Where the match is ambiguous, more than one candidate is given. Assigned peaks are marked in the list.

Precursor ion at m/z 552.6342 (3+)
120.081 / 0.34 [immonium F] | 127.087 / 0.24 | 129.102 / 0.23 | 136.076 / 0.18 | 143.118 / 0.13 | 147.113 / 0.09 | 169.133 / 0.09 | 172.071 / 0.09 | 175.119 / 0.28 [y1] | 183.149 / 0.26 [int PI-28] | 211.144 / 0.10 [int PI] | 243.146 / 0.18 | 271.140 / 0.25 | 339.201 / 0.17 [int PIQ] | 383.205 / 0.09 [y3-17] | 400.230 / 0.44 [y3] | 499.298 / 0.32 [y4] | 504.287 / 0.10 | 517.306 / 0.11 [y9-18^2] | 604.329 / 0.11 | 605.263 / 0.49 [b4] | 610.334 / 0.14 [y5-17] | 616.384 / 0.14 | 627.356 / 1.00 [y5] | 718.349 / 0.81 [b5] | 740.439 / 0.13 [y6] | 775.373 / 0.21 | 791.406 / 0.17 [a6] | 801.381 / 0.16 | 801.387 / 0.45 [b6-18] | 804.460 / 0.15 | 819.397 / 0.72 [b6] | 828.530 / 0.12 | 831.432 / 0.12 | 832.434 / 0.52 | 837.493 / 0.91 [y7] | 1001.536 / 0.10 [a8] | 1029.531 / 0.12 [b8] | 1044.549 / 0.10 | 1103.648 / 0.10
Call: FRD(cam)EITPIQVPQR (35%); else FRDE(cam)ITPIQVPQR (25%); else (cam)-FRDEITPIQVPQR (10%); else something unlisted (30%)
Localization is not certain.
Neutral mass: 1654.881 Da

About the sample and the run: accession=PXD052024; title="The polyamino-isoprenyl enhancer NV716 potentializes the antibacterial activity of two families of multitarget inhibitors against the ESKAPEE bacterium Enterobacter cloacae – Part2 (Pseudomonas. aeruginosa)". The sample was sourced from Pseudomonas aeruginosa BWHPSA046. Experimental condition: strain: PAO1; material: total cell lysate; extract: streptavidin enrichment of desthiobiotin-clicked proteins. Protein digestion was performed with trypsin. Instrument used: Q Exactive Plus. Charge deconvolution was applied to those fragments whose charge was readable.